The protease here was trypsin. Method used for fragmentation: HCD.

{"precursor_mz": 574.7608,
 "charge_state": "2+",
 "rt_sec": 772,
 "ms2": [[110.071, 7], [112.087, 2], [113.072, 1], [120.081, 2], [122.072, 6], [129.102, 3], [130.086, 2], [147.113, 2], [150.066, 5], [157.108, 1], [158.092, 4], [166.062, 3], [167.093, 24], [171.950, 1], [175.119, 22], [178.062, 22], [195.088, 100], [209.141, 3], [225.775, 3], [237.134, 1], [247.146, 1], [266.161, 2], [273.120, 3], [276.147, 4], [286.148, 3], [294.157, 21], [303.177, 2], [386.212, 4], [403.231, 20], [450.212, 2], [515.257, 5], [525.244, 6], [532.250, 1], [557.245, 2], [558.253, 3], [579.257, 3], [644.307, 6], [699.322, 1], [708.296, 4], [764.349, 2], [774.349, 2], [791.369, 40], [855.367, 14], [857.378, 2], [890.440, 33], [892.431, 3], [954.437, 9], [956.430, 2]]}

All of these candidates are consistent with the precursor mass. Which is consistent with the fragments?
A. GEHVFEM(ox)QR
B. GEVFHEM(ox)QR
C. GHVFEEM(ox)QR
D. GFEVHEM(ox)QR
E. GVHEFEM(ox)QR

Answer: C, GHVFEEM(ox)QR. A count of matched b and y ions gives 5 for A, 5 for B, 9 for C, 5 for D and 7 for E.

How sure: 99%
Peaks accounted for: {"b2": 195.088, "y6-CH4SO": 791.369, "y7-CH4SO": 890.440, "a2": 167.093, "y1": 175.119, "b3": 294.157, "y6": 855.367, "y7": 954.437, "imm(H)": 110.071, "y4-CH4SO": 515.257, "b3-H2O": 276.147, "y1-NH3": 158.092, "y5": 708.296, "internal HV-CO": 209.141, "y2-NH3": 286.148, "y4": 579.257, "y3": 450.212, "a3": 266.161, "imm(R-NH3)": 112.087, "imm(F)": 120.081, "y2": 303.177, "y1-H2O": 157.108, "internal HV": 237.134, "internal VF": 247.146}